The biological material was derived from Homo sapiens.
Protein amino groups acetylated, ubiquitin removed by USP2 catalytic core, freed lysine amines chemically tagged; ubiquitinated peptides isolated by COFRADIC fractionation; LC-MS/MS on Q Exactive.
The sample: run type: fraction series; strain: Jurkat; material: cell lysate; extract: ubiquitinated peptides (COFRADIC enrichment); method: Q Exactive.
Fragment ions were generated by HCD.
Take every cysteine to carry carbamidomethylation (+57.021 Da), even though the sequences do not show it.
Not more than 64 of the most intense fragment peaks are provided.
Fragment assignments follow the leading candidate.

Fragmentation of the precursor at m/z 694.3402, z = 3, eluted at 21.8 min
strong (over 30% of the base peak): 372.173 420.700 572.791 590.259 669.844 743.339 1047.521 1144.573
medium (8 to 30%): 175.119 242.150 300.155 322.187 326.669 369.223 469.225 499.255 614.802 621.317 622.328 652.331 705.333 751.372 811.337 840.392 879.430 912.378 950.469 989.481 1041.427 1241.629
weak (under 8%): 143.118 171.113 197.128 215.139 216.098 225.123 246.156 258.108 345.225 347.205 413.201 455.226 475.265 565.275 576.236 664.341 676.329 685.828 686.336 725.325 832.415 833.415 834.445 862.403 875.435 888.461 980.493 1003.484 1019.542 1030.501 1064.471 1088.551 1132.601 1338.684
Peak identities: 175.119 -> y1 +R, 246.156 -> y2 +A, 347.205 -> y3 +T, 475.265 -> y4 +Q, 622.328 -> y5 +F, 751.372 -> y6 +E, 879.430 -> y7 +Q, 950.469 -> y8 +A, 1047.521 -> y9 +P, 1144.573 -> y10 +P, 572.791 -> y10++, 1241.629 -> y11 +P, 621.317 -> y11++, 1338.684 -> y12 +P, 669.844 -> y12++, 197.128 -> b2 +PV, 413.201 -> b4 +TD, 743.339 -> b6 +CK(ac), 372.173 -> b6++, 840.392 -> b7 +P, 420.700 -> b7++, 469.225 -> b8++ +P, 862.403 -> y7-NH3, 1030.501 -> y9-NH3, 725.325 -> b6-H2O, 258.108 -> int QE, 143.118 -> immonium K(ac)
Best candidate: PVTDCK(ac)PPPPAQEFQTAR (0.70); (ac)-PVTDCKPPPPAQEFQTAR (0.30)
The peaks do not settle the modification site.